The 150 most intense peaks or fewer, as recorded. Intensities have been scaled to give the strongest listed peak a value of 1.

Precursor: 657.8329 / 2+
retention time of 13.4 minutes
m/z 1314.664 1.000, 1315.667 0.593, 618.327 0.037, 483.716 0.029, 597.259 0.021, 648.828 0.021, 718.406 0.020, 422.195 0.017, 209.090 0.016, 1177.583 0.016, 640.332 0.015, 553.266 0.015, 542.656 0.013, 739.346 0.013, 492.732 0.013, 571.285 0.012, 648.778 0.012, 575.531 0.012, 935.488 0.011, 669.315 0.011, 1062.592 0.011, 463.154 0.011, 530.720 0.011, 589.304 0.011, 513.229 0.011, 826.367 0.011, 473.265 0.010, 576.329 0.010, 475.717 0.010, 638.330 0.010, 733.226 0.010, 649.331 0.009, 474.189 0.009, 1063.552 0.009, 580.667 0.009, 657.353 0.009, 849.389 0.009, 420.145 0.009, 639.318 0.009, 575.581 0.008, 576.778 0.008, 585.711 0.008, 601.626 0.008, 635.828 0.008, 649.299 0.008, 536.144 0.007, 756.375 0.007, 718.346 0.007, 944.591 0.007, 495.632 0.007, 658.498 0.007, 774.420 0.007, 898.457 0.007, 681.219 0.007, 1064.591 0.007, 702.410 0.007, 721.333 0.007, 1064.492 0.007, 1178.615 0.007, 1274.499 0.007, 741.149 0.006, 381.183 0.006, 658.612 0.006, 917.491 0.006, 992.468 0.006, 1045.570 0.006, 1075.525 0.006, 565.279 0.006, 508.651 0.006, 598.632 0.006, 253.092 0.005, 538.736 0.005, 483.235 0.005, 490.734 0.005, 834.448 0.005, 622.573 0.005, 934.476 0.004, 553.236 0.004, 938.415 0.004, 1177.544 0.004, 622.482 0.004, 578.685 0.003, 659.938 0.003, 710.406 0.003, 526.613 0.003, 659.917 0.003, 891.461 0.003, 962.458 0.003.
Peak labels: 576.33 y6, 718.41 y8 +AA, 934.48 y10 +TD, 1062.59 y11 +K, 1177.58 y12 +D, 589.30 y12++, 253.09 b2 +HD, 381.18 b3 +K, 597.26 b5 +TD, 739.35 b7 +AA, 826.37 b8 +S, 492.73 b10++ +TG, 721.33 b7-H2O, 483.72 b10-H2O++, 648.83 p-H2O++, 1314.66 p, 649.33 p-H2O++ M+1, 1315.67 p M+1
First choice: HDKTDAASTGLAK (confidence 90%)
Precursor mass error: -4.8 ppm
Cleavages seen: 7 of 12
Protein match: Electron transfer flavoprotein-ubiquinone oxidoreductase (fzeA, A0A0H3C7Z9)
Residues: 429-441
Taxon: Caulobacter vibrioides
Observed mass: 1313.651 Da

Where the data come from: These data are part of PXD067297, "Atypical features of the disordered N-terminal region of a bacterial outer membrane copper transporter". The sample analysed here came from Caulobacter vibrioides NA1000. Recorded for this sample: strain: NA1000; medium: PYE. The proteins were cleaved with trypsin. Instrument for these spectra: timsTOF Pro.